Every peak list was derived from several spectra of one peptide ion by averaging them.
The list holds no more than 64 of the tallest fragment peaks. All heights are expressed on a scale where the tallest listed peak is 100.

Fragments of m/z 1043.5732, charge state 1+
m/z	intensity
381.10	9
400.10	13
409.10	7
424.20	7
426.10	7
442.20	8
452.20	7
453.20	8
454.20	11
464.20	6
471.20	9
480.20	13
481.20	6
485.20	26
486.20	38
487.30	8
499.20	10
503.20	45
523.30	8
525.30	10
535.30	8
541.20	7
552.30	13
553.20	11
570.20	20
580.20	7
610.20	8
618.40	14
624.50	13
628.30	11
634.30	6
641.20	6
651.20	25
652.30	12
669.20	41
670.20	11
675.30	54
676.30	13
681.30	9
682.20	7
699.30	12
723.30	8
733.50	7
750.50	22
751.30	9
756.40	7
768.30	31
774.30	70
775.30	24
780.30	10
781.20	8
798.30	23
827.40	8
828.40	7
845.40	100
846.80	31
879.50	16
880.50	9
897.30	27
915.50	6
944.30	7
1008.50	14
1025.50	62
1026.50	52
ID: VVAVGDQVEK
Estimated probability: 99%
Mods: none | Molecular formula: C45H78N12O16 | Calculated monoisotopic mass: 1042.5659 Da | Intensity explained: 53% | Protein's organism: Escherichia coli
Ions assigned:
503.20  y(4)
675.30  y(6) +GD
774.30  y(7) +V
845.40  y(8) +A
669.20  b(7)
768.30  b(8) +V
897.30  b(9) +E
485.20  y(4)-H2O
486.20  y(4)-NH3
523.30  b(6)-H2O
651.20  b(7)-H2O
1025.50  precursor-H2O
487.30  y(4)-NH3 isotope
652.30  b(7)-H2O isotope
670.20  b(7) isotope
676.30  y(6) isotope
775.30  y(7) isotope

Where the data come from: organism=Escherichia coli. Fragmentation = CID. Expect fragment mass errors of up to 0.5 m/z.